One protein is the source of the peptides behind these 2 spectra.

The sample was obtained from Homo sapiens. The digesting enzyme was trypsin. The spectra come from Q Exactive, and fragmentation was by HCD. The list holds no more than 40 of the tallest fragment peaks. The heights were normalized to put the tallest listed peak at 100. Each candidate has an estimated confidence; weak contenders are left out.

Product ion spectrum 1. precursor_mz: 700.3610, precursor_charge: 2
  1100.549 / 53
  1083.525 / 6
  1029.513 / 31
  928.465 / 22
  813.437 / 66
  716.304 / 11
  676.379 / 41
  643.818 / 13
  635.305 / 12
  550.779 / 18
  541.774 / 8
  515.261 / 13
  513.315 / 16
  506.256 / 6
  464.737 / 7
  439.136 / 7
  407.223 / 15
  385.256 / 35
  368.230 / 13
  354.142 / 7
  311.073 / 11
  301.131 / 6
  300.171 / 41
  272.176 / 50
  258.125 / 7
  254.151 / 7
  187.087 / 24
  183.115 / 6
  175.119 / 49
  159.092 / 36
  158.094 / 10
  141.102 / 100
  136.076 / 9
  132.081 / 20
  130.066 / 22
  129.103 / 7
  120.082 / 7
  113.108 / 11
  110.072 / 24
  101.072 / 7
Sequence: LWATDHYQPLR (very high)
Assigned peaks:
ion	m/z
imm(Q)	101.072
imm(H)	110.072
imm(Y)	136.076
y1-NH3	158.094
imm(W)	159.092
y1	175.119
internal WA	258.125
a2	272.176
b2	300.171
internal HY	301.131
internal TDH	354.142
y3-NH3	368.230
y3	385.256
y6++	407.223
y7++	464.737
y8-H2O++	506.256
y4	513.315
y8++	515.261
y9-H2O++	541.774
y9++	550.779
y10-NH3++	635.305
y10++	643.818
y5	676.379
y6	813.437
y7	928.465
y8	1029.513
y9-NH3	1083.525
y9	1100.549

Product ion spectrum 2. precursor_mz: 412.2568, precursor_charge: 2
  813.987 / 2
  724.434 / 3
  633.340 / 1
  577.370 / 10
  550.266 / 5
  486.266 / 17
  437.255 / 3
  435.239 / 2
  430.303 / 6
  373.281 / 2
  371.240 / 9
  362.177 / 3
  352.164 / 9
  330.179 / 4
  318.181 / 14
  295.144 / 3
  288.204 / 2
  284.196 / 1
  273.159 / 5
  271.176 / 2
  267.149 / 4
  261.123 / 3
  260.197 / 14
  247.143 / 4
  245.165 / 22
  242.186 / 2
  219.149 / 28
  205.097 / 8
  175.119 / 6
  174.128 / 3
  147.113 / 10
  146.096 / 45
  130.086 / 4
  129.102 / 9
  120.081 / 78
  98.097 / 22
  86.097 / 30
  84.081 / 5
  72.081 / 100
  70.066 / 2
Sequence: VFFGLLK (very high)
Assigned peaks:
ion	m/z
imm(V)	72.081
imm(K-NH3)	84.081
imm(L/I)	86.097
imm(F)	120.081
y1-H2O	129.102
y1-NH3	130.086
y1	147.113
internal FG	205.097
a2	219.149
y2-H2O	242.186
b2	247.143
y2	260.197
internal FF-CO	267.149
internal GLL	284.196
internal FF	295.144
internal FGL	318.181
internal FFG	352.164
y3	373.281
y4	430.303
y5	577.370
y6	724.434

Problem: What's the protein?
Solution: Transcription initiation factor TFIID subunit 5 (TAF5, Q15542).

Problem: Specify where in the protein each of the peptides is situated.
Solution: VFFGLLK (372-378), LWATDHYQPLR (611-621).

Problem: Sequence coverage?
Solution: 18 of the 800 residues, or 2%.